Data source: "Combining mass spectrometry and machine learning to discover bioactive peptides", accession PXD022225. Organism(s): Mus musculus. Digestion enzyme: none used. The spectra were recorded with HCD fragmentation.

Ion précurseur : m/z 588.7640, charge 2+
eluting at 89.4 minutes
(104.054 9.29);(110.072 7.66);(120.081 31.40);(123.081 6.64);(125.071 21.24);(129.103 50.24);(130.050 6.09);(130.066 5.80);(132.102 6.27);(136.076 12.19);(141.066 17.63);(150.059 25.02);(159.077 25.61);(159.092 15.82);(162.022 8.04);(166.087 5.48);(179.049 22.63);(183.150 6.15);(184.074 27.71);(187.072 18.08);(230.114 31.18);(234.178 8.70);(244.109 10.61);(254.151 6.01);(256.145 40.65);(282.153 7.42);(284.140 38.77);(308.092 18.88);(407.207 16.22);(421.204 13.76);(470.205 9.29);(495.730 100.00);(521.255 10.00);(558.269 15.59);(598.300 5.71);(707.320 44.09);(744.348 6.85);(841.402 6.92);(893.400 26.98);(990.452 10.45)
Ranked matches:
  GEPWGEKGWM (prob. 99%)
Elemental formula: C54H73N13O15S
Monoisotopic mass: 1175.5070 Da
Explained intensity: 40%
Bond coverage: 5 of 9
Protein's organism: Mus musculus
Order not fixed by the main ion series: G1-E2, G5-E6, K7-W9
Fragment ions:
(104.054 9.29) <imm. M>;(110.072 7.66) <?>;(120.081 31.40) <?>;(123.081 6.64) <?>;(125.071 21.24) <?>;(129.103 50.24) <?>;(130.050 6.09) <?>;(130.066 5.80) <?>;(132.102 6.27) <?>;(136.076 12.19) <?>;(141.066 17.63) <?>;(150.059 25.02) <y1>;(159.077 25.61) <a2>;(159.092 15.82) <imm. W>;(162.022 8.04) <?>;(166.087 5.48) <?>;(179.049 22.63) <?>;(183.150 6.15) <?>;(184.074 27.71) <?>;(187.072 18.08) <b2>;(230.114 31.18) <?>;(234.178 8.70) <?>;(244.109 10.61) <?>;(254.151 6.01) <?>;(256.145 40.65) <?>;(282.153 7.42) <?>;(284.140 38.77) <?>;(308.092 18.88) <?>;(407.207 16.22) <?>;(421.204 13.76) <?>;(470.205 9.29) <b4>;(495.730 100.00) <y8++>;(521.255 10.00) <y4>;(558.269 15.59) <?>;(598.300 5.71) <internal-PWGEK>;(707.320 44.09) <y6>;(744.348 6.85) <?>;(841.402 6.92) <?>;(893.400 26.98) <y7>;(990.452 10.45) <y8>